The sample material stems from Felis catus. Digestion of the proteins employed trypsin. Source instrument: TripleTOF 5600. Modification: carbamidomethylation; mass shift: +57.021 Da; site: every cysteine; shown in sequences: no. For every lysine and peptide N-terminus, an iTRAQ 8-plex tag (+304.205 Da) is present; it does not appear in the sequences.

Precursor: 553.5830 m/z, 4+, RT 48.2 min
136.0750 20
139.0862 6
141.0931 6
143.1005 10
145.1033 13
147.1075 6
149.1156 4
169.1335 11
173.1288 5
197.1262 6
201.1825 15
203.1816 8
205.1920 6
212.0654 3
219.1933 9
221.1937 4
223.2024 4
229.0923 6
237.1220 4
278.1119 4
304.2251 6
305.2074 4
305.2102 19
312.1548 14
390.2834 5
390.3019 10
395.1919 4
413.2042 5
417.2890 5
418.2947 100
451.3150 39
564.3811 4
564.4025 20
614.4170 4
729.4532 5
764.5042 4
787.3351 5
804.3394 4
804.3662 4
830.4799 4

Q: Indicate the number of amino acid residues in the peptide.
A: It has 14 residues.

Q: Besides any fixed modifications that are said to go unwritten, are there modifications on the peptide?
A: No.

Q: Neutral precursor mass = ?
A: 2210.303 Da; that is (m/z − 1.00728) times 4.

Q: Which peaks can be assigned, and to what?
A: 451.3150: y1, 564.4025: y2, 764.5042: y4, 418.2947: b1, 614.4170: b3, 729.4532: b4, 830.4799: b5, 390.3019: a1, 169.1335: int(PV-CO), 197.1262: int(PV), 229.0923: int(NN), 278.1119: int(YN), 312.1548: int(PVD), 413.2042: int(PVDT), 136.0750: immonium Y, 305.2102: whole tag

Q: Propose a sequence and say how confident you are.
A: IPVDTYNNILTVLK
Confidence in the match: confident
Other candidates: nothing close

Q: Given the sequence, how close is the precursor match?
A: Theoretical m/z 553.5857; mass error -4.8 ppm.